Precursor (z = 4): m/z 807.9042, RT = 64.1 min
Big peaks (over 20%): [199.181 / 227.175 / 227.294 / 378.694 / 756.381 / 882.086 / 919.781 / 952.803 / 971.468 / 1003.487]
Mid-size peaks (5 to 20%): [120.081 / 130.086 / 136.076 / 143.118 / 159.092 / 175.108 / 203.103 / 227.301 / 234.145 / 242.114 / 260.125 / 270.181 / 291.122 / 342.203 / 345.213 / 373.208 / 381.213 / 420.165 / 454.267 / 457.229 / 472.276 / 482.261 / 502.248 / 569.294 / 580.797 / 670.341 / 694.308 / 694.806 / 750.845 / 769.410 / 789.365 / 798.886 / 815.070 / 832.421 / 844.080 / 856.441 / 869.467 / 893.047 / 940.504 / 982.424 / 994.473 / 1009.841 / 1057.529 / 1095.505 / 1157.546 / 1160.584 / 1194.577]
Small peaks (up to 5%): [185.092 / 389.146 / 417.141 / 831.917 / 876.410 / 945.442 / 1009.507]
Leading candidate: TTGIVLDSGDGVTHNVPIYEGYALPHAIM(+31.99)R [0.35]
Peak labels:
m/z 756.381: y6
m/z 378.694: y6^2+
m/z 869.467: y7
m/z 940.504: y8
m/z 1160.584: y10
m/z 580.797: y10^2+
m/z 831.917: y14^2+
m/z 1057.529: y18^2+
m/z 882.086: y24^3+
m/z 919.781: y25^3+
m/z 952.803: y26^3+
m/z 1009.507: y28^3+
m/z 203.103: b2
m/z 260.125: b3
m/z 373.208: b4
m/z 472.276: b5
m/z 832.421: b17^2+
m/z 185.092: b2-H2O
m/z 242.114: b3-H2O
m/z 454.267: b5-H2O
m/z 769.410: b8-H2O
m/z 175.108: a2
m/z 345.213: a4
m/z 270.181: internal GIV
m/z 136.076: immonium Y
m/z 1009.841: y28^3+ isotope

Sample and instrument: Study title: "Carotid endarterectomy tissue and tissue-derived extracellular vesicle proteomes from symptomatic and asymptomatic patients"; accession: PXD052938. Species sampled: Homo sapiens. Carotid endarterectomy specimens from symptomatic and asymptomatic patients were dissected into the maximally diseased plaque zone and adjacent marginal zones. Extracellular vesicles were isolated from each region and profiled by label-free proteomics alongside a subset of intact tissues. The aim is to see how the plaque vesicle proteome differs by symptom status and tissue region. Enzyme used for proteolysis: trypsin. The measurements used Orbitrap Exploris 480 as the mass spectrometer and HCD for fragmentation.